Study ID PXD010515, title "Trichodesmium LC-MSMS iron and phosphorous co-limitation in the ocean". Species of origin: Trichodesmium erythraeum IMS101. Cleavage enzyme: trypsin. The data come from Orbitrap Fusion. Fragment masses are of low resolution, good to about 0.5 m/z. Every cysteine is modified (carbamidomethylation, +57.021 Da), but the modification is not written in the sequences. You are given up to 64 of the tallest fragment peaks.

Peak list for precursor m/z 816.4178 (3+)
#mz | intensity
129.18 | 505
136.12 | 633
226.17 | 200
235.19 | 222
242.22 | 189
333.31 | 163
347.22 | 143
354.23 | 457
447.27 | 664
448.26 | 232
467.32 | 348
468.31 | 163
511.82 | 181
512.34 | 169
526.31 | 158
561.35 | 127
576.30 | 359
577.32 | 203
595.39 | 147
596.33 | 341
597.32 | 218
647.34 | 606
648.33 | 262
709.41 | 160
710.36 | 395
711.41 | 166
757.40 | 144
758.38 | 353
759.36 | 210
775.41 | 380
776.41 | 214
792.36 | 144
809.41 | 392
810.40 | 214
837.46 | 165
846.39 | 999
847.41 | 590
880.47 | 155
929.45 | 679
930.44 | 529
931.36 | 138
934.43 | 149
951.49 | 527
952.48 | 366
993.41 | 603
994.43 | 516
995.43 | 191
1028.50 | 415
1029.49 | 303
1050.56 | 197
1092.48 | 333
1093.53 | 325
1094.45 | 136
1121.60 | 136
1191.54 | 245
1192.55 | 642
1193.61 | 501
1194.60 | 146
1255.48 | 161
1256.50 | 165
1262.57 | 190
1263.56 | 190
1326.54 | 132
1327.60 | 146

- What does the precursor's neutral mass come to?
  The calculation (m/z − 1.00728) × 3 returns 2446.232 Da.

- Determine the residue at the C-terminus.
  K = lysine.

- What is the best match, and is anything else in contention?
  LKPQQIENVAAYVM(ox)AQAEGGWK
Match confidence: secure

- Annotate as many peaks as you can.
  129.18 -> y1-18 | 136.12 -> Y immonium | 242.22 -> b2 | 333.31 -> y2 | 447.27 -> y4 | 448.26 -> y4 iso1 | 467.32 -> b4 | 561.35 -> b10^2 | 576.30 -> y5 | 595.39 -> b5 | 647.34 -> y6 | 648.33 -> y6 iso1 | 757.40 -> y7-18 | 758.38 -> y7-17 | 759.36 -> y7-17 iso1 | 775.41 -> y7 | 776.41 -> y7 iso1 | 837.46 -> b7 | 846.39 -> y8 | 847.41 -> y8 iso1 | 934.43 -> b8-17 | 951.49 -> b8 | 952.48 -> b8 iso1 | 993.41 -> y9 | 1050.56 -> b9 | 1092.48 -> y10 | 1121.60 -> b10 | 1192.55 -> b11 | 1193.61 -> b11 iso1 | 1255.48 -> y11 | 1326.54 -> y12

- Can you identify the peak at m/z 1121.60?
  The peak at m/z 1121.60 comes from b10, that is, the first 10 residues (LKPQQIENVA), charge 1+.

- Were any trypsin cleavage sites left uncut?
  Zero.